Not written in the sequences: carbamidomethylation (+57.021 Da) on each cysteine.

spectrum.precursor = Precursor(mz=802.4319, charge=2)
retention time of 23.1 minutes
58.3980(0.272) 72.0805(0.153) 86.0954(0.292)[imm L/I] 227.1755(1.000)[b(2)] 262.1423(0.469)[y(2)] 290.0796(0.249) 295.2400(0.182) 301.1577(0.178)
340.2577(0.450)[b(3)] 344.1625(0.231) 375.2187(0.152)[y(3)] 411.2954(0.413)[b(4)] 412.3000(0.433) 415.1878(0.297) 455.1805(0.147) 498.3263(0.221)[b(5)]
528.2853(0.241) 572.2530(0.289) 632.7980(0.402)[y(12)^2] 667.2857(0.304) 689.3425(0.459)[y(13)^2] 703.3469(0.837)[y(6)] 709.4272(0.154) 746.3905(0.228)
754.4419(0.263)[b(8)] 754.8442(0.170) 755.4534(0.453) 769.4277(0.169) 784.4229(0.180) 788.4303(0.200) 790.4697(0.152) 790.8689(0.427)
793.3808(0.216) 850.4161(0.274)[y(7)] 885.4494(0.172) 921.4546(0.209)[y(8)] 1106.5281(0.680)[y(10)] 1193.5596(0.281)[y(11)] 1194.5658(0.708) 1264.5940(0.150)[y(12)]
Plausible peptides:
#1 LLLASGQAFPCALDK, 0.99
PTMs: only the fixed ones
Chemical formula: C72H118N18O21S
Calculated monoisotopic mass: 1602.8440 Da
Mass error: +3.3 ppm
Explained intensity: 51%

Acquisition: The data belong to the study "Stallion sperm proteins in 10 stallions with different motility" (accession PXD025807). The sample was taken from Equus caballus. Experimental condition: material: spermatozoa; method: reversed-phase UHPLC, positive ESI, Q-TOF, auto MS/MS, label-free. Proteins were cut into peptides with trypsin. Fragmentation was done with CID.